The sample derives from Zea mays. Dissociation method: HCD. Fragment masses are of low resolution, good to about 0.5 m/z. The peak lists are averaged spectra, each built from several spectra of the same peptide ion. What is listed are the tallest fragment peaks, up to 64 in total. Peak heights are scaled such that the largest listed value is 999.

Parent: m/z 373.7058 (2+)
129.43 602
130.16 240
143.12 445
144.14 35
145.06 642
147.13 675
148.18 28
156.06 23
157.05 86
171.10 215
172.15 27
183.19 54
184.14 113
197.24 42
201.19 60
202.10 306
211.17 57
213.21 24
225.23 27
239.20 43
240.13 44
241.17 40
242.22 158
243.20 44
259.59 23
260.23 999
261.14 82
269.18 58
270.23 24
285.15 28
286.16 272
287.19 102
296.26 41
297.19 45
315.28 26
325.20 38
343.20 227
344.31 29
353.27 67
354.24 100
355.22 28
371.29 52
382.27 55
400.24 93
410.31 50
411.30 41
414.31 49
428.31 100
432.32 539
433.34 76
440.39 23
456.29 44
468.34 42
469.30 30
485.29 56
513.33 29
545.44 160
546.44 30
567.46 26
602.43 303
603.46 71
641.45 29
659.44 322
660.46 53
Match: SGGLGDLK - almost certain, 99%
Calculated monoisotopic mass: 745.3970 Da | Share of listed intensity explained: 58% | Bonds covered: 6 of 7 | Stretches of unproven order: G5-D6
Fragment assignments:
147.13	y1
260.23	y2
432.32	y4
545.44	y5
602.43	y6
659.44	y7
145.06	b2
202.10	b3
315.28	b4
130.16	y1-NH3
242.22	y2-H2O
414.31	y4-H2O
641.45	y7-H2O
184.14	b3-H2O
297.19	b4-H2O
354.24	b5-H2O
355.22	b5-H2O M+1
433.34	y4 M+1
546.44	y5 M+1
603.46	y6 M+1
660.46	y7 M+1